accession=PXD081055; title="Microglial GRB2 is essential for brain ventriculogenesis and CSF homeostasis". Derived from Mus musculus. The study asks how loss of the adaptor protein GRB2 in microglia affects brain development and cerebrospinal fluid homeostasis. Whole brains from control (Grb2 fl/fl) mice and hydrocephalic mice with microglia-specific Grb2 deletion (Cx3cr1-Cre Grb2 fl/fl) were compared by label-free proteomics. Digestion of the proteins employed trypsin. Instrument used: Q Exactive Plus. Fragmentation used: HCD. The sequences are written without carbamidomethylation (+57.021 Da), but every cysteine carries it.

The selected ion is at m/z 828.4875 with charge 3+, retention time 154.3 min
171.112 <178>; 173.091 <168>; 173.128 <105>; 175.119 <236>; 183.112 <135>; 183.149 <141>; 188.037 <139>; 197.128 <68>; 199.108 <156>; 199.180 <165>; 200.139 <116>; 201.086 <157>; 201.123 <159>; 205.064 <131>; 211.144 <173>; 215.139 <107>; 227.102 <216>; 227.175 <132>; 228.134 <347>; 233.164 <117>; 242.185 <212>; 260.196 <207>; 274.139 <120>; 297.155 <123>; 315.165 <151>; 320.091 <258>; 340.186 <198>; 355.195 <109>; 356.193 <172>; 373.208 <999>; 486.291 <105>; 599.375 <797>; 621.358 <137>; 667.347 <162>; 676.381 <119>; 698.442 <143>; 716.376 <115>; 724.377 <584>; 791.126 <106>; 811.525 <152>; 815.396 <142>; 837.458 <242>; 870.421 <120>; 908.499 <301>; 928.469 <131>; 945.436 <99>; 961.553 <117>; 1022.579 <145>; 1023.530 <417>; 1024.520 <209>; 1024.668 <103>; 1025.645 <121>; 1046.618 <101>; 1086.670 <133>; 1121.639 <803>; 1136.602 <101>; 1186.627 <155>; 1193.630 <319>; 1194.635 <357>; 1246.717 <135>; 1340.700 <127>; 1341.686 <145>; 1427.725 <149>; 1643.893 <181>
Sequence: not identified
Precursor neutral mass: 2482.441 Da